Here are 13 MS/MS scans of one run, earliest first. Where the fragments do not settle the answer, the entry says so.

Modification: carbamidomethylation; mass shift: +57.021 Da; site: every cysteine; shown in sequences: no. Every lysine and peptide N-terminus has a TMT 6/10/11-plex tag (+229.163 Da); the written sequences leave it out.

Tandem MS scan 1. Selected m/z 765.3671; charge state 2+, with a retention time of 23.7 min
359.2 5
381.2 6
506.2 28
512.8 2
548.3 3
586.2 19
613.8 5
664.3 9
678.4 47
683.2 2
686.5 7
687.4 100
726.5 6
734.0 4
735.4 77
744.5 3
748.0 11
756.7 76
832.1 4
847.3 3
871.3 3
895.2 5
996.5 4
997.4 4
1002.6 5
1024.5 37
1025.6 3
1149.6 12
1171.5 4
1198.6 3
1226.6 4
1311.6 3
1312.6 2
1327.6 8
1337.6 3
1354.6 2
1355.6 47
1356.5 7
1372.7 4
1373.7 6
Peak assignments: -
Proposed sequence: no reliable match
Neutral mass: 1528.720 Da

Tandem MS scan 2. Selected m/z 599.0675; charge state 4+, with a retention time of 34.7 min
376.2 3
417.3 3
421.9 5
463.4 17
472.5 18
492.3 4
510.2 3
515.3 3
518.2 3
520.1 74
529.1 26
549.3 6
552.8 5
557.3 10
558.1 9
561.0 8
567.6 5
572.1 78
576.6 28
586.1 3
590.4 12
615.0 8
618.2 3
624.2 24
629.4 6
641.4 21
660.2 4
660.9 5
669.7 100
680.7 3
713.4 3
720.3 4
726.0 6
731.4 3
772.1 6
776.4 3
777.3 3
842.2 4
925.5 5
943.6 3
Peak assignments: [(376.2, "y1"), (472.5, "b7^2+"), (529.1, "b8^2+"), (557.3, "b9^2+"), (561.0, "y8^2+"), (669.7, "y10^2+"), (713.4, "b5"), (720.3, "y4"), (726.0, "y11^2+"), (731.4, "b12^2+"), (776.4, "y12^2+"), (943.6, "b7")]
Proposed sequence: SLPSVETLGCTSVICS(-18.01)DK
Probability: 45%
Alternatives: SLPSVETLGCTSVICSD(-18.01)K (40%)
Neutral mass: 2392.241 Da

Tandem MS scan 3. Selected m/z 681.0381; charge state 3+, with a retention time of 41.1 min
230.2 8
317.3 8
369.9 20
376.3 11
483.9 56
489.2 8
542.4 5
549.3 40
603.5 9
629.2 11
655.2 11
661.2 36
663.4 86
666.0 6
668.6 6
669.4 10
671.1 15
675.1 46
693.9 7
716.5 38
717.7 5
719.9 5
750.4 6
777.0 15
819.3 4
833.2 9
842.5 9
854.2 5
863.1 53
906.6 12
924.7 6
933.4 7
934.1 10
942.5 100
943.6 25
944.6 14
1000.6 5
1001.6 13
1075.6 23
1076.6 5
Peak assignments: [(317.3, "b1"), (376.3, "y1"), (483.9, "y6^2+"), (489.2, "y2"), (542.4, "b3"), (603.5, "y3"), (663.4, "b10^2+"), (675.1, "precursor-H2O^3+"), (693.9, "y10^2+"), (716.5, "y4"), (717.7, "y4 isotope"), (719.9, "b11^2+"), (750.4, "y11^2+"), (777.0, "b12^2+"), (833.2, "b13^2+"), (854.2, "y13-H2O^2+"), (863.1, "y13^2+"), (942.5, "b7-H2O"), (943.6, "b7-H2O isotope"), (1075.6, "b8"), (1076.6, "b8 isotope")]
Proposed sequence: SPQISMSDIDLNLK plus a sodium ion in place of a proton (+21.982 Da), site not determined
Probability: 90%
Protein's organism: Homo sapiens | Neutral mass: 2040.092 Da

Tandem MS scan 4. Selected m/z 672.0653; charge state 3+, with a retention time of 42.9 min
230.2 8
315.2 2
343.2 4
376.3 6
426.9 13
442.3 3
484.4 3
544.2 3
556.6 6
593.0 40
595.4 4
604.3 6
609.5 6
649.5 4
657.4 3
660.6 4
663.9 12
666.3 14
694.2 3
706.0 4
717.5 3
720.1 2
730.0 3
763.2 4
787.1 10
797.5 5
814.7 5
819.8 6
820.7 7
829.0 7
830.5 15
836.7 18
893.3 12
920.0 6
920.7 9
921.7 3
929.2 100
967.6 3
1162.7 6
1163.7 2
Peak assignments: [(315.2, "a1"), (343.2, "b1"), (376.3, "y1"), (442.3, "b2"), (484.4, "y6^2+"), (593.0, "b8^2+"), (604.3, "y3"), (609.5, "y8^2+"), (649.5, "b9^2+"), (666.3, "precursor-H2O^3+"), (706.0, "b10^2+"), (717.5, "y4"), (730.0, "y10^2+"), (787.1, "y11^2+"), (797.5, "b5"), (830.5, "y5"), (836.7, "y12^2+"), (967.6, "y6")]
Proposed sequence: LVNLQHLDLLNNK + a sodium ion in place of a proton (+21.982 Da) (site open)
Probability: 90%
Protein's organism: Homo sapiens | Neutral mass: 2013.174 Da

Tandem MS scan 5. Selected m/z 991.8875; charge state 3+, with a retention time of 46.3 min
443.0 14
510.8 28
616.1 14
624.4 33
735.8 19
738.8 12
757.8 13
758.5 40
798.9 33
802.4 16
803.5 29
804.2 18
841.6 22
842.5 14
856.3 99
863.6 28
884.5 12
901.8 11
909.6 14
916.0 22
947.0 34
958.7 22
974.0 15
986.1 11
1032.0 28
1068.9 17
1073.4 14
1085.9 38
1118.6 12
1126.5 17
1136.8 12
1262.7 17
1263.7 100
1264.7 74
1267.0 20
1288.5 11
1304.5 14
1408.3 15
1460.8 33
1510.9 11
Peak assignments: [(624.4, "b9^2+"), (757.8, "b12^2+"), (803.5, "y5"), (856.3, "b14^2+"), (986.1, "precursor-H2O^3+"), (1085.9, "b18^2+"), (1263.7, "y9"), (1264.7, "y9 isotope"), (1267.0, "y21^2+"), (1304.5, "b10")]
Proposed sequence: VIPSQEHLNGPLPVPFTN(+0.98)GEIQK
Probability: 45%
Alternatives: VIPSQEHLN(+0.98)GPLPVPFTNGEIQK (25%); VIPSQ(+0.98)EHLNGPLPVPFTNGEIQK (5%)
Neutral mass: 2972.641 Da

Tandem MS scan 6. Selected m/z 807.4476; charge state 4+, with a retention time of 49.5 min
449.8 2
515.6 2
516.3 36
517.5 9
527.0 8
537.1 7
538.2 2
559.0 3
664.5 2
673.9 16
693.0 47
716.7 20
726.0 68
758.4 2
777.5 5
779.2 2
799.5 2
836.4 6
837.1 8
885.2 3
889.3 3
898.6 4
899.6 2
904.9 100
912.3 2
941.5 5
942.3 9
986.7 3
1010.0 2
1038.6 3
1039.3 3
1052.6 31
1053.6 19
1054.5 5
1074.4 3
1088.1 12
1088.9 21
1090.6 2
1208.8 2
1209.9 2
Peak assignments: [(516.3, "y4"), (527.0, "y10^2+"), (559.0, "b6^2+"), (664.5, "y13-H2O^2+"), (693.0, "b15^3+"), (726.0, "b16^3+"), (885.2, "b12^2+"), (898.6, "y8"), (904.9, "b22^3+"), (941.5, "b13^2+"), (1010.0, "b14^2+"), (1038.6, "b15^2+"), (1052.6, "y10"), (1053.6, "y10 isotope"), (1088.1, "b16^2+"), (1208.8, "y12"), (1209.9, "y12 isotope")]
Proposed sequence: PGFEVKPSELEPLHGVPGPGLDPFPR
Probability: 90%
Chemical formula: C145[13C]8H234N34[15N]2O40 | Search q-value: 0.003 | Protein's organism: Homo sapiens | Neutral mass: 3225.761 Da | Order not fixed by the main ion series: P1-K6, P7-P12, P17-G18, P19-D22, P23-R26

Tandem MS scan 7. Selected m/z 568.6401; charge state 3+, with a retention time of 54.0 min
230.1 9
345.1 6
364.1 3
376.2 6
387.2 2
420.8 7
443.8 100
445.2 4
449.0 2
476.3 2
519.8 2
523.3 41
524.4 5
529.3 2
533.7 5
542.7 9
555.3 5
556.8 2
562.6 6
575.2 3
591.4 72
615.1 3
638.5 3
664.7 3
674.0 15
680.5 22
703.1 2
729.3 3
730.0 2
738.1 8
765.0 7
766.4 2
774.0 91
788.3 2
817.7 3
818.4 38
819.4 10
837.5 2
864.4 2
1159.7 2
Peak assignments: -
Proposed sequence: no peptide assigned
Neutral mass: 1702.898 Da

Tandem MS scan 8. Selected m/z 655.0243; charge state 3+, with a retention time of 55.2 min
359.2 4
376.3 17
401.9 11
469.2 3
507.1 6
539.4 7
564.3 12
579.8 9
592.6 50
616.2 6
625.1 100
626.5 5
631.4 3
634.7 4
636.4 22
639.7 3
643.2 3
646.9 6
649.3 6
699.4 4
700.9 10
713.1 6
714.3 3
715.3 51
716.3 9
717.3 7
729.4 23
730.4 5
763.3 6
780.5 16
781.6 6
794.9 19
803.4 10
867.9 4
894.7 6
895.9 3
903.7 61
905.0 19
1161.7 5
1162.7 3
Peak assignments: -
Proposed sequence: none found
Neutral mass: 1962.051 Da

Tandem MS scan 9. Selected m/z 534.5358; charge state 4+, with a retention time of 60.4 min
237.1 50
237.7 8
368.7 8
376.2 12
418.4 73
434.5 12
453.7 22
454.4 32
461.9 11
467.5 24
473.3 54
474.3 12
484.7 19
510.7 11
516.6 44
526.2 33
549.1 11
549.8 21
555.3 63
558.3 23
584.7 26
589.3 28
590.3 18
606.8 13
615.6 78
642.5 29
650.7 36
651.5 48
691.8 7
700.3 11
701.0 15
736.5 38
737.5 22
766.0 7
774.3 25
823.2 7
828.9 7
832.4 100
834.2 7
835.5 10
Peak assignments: [(237.1, "y2^2+"), (368.7, "b4^2+"), (376.2, "y1"), (473.3, "y2"), (474.3, "y2 isotope"), (484.7, "y6^2+"), (510.7, "b7^2+"), (558.3, "y7^2+"), (584.7, "b8^2+"), (589.3, "b3"), (615.6, "y8^2+"), (650.7, "y9^2+"), (700.3, "y10^2+"), (736.5, "b4"), (737.5, "b4 isotope"), (774.3, "b11^2+ or y11^2+"), (832.4, "b12^2+"), (835.5, "b5")]
Proposed sequence: FLVFVANFDENDPK with a sodium ion in place of a proton (+21.982 Da); the site is not settled
Probability: 90%
Protein's organism: Homo sapiens | Neutral mass: 2134.114 Da

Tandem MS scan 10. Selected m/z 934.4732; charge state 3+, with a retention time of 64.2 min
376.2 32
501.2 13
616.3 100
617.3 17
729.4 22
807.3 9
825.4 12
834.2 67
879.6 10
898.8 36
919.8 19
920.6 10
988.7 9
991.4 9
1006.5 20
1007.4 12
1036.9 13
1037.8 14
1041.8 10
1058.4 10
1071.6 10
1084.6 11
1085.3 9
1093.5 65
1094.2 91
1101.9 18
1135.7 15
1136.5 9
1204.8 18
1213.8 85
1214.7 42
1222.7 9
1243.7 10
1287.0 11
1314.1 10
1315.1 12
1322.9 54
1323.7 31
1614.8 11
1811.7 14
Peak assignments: [(376.2, "y1"), (501.2, "b3"), (616.3, "b4"), (617.3, "b4 isotope"), (729.4, "b5"), (807.3, "y11^2+"), (825.4, "b13-H2O^2+ or b13-NH3^2+"), (834.2, "b13^2+"), (898.8, "b14^2+"), (988.7, "y14^2+"), (991.4, "b15^2+"), (1006.5, "y6"), (1007.4, "y6 isotope"), (1036.9, "y15^2+"), (1041.8, "b16^2+"), (1084.6, "y16-H2O^2+"), (1093.5, "y16^2+"), (1135.7, "y7"), (1136.5, "y7 isotope"), (1204.8, "b19-H2O^2+"), (1213.8, "b19^2+")]
Proposed sequence: SLADLPNFTPFPDEWTVEDK + a sodium ion in place of a proton (+21.982 Da) (site open)
Probability: 40%
Neutral mass: 2800.398 Da

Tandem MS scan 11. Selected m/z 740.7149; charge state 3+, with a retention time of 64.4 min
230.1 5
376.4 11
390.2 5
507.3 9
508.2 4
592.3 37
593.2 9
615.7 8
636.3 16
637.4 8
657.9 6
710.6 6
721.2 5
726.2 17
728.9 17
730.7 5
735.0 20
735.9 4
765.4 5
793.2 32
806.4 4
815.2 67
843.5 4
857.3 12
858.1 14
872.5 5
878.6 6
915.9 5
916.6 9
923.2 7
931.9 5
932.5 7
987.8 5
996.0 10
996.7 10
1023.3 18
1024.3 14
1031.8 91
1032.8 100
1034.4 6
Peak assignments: -
Proposed sequence: no peptide assigned
Neutral mass: 2219.123 Da

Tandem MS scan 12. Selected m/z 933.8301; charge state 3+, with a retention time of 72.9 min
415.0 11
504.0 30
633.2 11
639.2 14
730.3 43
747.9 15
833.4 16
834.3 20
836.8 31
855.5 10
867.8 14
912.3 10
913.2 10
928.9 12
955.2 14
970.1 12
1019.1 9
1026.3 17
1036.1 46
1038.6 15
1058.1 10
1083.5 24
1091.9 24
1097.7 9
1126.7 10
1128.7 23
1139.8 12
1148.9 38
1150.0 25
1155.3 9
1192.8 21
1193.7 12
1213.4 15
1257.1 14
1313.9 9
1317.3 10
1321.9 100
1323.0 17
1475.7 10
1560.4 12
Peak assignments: [(504.0, "y2"), (730.3, "b5"), (833.4, "y5"), (836.8, "y12^2+"), (1091.9, "b18^2+"), (1128.7, "b9"), (1148.9, "y18^2+ or b19^2+"), (1192.8, "y19^2+"), (1257.1, "y20^2+"), (1475.7, "b12")]
Proposed sequence: GESLNPVSDLFSELNISEIQK, carrying a sodium ion in place of a proton (+21.982 Da) at an undetermined site
Probability: 40%
Neutral mass: 2798.468 Da

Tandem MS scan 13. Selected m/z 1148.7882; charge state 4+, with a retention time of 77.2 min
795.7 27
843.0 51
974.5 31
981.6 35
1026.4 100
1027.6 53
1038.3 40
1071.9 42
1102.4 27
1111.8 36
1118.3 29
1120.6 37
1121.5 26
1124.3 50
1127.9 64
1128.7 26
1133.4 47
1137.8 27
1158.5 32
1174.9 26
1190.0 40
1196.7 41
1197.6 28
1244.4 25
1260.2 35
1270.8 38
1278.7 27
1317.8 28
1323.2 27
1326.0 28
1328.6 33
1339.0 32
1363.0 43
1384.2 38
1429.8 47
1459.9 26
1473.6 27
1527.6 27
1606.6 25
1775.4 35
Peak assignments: [(795.7, "b12^2+"), (1026.4, "y8"), (1027.6, "y8 isotope"), (1102.4, "y18^2+"), (1196.7, "y10"), (1197.6, "y10 isotope"), (1323.2, "b21^2+"), (1473.6, "y12")]
Proposed sequence: QLETNQLDMDATLEELSVQQETEDQNYGIFLEMMEAR as its M+1 isotope
Probability: 20%
Alternatives: QLETN(+0.98)QLDMDATLEELSVQQETEDQNYGIFLEMMEAR (20%); Q(+0.98)LETNQLDMDATLEELSVQQETEDQNYGIFLEMMEAR (5%)
Neutral mass: 4591.124 Da (M+1 peak)

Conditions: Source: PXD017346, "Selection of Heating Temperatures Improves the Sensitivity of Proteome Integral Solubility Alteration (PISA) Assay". Sample origin: Homo sapiens. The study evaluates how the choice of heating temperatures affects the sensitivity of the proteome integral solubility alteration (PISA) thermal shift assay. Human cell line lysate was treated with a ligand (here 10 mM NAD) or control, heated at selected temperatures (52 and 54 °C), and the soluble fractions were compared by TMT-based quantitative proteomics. Sample details: material: cell line lysate. Digestion: trypsin. Spectra from Orbitrap Fusion, fragmentation method CID. Fragment masses are of low resolution, good to about 0.5 m/z.